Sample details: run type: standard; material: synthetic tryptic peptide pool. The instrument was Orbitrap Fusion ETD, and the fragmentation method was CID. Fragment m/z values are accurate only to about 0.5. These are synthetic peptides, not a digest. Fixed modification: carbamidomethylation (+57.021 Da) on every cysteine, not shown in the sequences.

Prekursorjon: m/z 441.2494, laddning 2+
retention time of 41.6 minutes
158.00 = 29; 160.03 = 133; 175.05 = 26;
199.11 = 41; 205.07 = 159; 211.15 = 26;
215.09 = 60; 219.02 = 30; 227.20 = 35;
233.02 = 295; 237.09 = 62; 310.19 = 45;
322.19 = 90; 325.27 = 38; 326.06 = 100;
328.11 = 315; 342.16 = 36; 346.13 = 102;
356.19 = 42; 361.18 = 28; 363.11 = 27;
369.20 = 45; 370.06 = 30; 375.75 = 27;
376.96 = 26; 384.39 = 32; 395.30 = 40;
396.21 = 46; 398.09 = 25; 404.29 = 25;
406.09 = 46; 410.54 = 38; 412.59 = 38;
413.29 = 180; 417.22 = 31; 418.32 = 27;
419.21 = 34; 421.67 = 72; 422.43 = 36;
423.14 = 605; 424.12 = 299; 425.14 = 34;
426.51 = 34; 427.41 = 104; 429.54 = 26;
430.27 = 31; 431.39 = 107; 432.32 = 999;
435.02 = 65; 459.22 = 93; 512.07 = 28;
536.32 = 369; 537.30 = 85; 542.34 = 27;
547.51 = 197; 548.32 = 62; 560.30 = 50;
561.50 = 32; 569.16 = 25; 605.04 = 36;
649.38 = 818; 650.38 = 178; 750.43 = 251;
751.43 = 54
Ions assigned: y1 = 175.05 | y2 = 322.19 | y3 = 423.14 | y4 = 536.32 | y5 = 649.38 | y6 = 750.43 | b2 = 233.02 | b3 = 346.13 | b4 = 459.22 | b5 = 560.30 | b2-H2O = 215.09 | b3-H2O = 328.11 | b5-H2O = 542.34 | a2 = 205.07 | precursor-H2O 2+ = 432.32 | y4 13C = 537.30 | y5 13C = 650.38 | y6 13C = 751.43
Peptide matches:
1. MTLLTFR, very high
PTMs: none | Formula: C40H68N10O10S | Monoisotopic mass: 880.4841 Da | Explained intensity: 64% | Neutral mass: 880.484 Da | Order not shown by the fragments: none